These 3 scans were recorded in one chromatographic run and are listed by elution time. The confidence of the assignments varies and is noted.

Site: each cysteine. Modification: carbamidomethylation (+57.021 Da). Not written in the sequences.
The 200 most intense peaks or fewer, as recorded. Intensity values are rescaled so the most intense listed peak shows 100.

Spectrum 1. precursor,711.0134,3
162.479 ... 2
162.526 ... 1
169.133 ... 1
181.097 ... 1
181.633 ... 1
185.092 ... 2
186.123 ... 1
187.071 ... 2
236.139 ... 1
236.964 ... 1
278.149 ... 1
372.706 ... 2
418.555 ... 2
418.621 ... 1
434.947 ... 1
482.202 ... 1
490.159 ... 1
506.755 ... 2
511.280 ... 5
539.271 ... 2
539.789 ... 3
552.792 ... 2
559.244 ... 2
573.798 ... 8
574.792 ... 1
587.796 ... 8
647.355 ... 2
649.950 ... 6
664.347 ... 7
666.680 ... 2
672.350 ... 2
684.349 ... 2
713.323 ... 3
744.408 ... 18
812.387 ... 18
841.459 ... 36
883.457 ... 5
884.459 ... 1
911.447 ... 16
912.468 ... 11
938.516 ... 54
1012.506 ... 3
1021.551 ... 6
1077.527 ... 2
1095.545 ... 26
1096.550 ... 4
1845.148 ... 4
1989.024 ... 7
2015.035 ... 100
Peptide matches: none found
Precursor neutral mass: 2130.018 Da

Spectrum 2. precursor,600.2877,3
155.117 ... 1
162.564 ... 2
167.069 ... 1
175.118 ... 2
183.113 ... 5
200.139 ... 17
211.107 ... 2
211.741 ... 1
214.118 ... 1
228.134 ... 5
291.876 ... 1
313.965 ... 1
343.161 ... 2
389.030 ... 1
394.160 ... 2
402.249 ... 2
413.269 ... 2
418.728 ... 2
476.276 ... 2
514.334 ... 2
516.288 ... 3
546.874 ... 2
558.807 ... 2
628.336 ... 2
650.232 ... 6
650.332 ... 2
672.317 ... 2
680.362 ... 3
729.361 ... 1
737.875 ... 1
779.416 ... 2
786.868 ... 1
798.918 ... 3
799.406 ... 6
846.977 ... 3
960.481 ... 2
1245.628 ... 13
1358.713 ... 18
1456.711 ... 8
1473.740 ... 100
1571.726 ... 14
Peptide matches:
1) NLDIERPT(ph)YTNLNR (0.55)
2) NLDIERPTYT(ph)NLNR (0.35)
3) NLDIERPTY(ph)TNLNR (0.05)
Precursor neutral mass: 1797.841 Da
Annotation (top candidate): y12-H3PO4 = 1473.740, y11-H3PO4 = 1358.713, a2 = 200.139, y12 = 1571.726, y10-H3PO4 = 1245.628, y11 = 1456.711, b2 = 228.134, y4 = 516.288, y8-H3PO4 = 960.481, b11-H3PO4++ = 650.332, y1 = 175.118, y9-H3PO4++ = 558.807, y10++ = 672.317, b3 = 343.161, y3 = 402.249, b2-NH3 = 211.107

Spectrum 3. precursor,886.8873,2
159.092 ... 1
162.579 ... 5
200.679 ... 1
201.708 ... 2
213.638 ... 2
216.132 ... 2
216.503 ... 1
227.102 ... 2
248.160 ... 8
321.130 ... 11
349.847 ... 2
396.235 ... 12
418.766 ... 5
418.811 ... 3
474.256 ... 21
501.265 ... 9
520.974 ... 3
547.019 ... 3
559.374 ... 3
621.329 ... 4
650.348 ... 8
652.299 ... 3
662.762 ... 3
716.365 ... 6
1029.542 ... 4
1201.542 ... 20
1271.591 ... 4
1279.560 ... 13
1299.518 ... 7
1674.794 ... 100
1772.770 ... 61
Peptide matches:
1) RLGS(ph)PDMEWFPETK (0.90)
Mods: phosphorylation on S4
Error: -2.3 ppm
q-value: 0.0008
Precursor neutral mass: 1771.760 Da
Annotation: precursor = 1772.770, y4 = 474.256, b10-H3PO4 = 1201.542, y10 = 1279.560, b4-H3PO4 = 396.235, y2 = 248.160, b10 = 1299.518, y5 = 621.329, immonium W = 159.092

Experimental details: The material is from Carassius carassius. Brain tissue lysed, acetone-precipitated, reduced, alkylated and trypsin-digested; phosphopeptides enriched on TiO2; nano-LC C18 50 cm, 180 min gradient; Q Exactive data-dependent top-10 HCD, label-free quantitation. Experimental condition: material: brain; extract: phosphopeptides (TiO2 enrichment). Proteolytic enzyme: trypsin. The spectra were recorded on Q Exactive.